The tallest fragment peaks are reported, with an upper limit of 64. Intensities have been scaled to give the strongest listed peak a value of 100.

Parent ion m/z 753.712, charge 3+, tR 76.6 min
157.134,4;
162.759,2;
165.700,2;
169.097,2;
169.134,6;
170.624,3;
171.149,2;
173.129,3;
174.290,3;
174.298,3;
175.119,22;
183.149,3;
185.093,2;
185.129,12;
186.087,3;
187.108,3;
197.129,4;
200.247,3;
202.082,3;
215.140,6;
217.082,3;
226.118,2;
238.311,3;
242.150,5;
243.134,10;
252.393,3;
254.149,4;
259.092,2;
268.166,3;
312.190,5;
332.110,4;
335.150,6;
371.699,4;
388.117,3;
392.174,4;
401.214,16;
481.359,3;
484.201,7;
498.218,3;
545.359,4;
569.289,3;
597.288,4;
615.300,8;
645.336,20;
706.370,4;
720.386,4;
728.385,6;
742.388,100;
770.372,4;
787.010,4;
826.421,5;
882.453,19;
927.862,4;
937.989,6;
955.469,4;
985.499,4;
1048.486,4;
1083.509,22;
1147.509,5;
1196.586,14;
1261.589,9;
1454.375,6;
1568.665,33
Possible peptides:
1. IATDDVLATVLEEM[Oxidation]PPFPER, probability 90%
Modifications: oxidation on M14 | Molecular formula: C100H159N23O34S | Share of listed intensity explained: 57% | Bonds covered: 8 of 19 | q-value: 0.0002 | Protein match: AP-2 complex subunit alpha (A0A3Q0KHN0) | Residues: 588-607 | Taxon: Schistosoma mansoni | Precursor neutral mass: 2258.114 Da | Order not fixed by the main ion series: I1-A2, T3-V6, A8-L11, E12-M14, P16-F17, P18-E19
Fragment ions: 157.134 is a2 | 175.119 is y1 | 185.129 is b2 | 215.140 is int LE-CO | 217.082 is int TD | 243.134 is int LE | 259.092 is int EE | 268.166 is b3-H2O | 332.110 is int TDD | 371.699 is y6++ | 401.214 is y3 | 498.218 is b5-H2O | 597.288 is b6-H2O | 615.300 is b6 | 645.336 is y5 | 728.385 is b7 | 742.388 is y6 | 882.453 is b9-H2O | 1083.509 is y9-CH4SO | 1147.509 is y9

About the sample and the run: Material from Schistosoma mansoni was analysed. Sample details: material: esophageal fragment; time: adult, 45 days after mouse infection. Proteolytic enzyme: trypsin.